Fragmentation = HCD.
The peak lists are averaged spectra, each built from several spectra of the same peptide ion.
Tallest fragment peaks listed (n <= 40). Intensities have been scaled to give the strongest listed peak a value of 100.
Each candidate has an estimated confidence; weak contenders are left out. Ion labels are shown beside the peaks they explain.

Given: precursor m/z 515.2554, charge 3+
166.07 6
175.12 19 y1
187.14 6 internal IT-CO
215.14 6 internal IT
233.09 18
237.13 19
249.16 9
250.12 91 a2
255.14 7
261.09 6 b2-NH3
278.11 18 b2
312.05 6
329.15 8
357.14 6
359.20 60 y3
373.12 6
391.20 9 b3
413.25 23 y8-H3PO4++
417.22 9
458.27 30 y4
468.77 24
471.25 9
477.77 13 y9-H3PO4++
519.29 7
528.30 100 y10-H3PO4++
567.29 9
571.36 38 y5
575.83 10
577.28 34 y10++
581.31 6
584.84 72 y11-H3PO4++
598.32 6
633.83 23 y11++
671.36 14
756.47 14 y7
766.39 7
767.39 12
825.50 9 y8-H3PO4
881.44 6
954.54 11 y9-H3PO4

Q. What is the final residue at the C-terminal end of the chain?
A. R = arginine.

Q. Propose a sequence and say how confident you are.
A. NYITES[+79.9663]GKIVPSR (prob. 99%)

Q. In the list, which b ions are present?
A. b2 and b3.

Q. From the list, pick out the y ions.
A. y1, y3, y4, y5, y7, y10 and y11.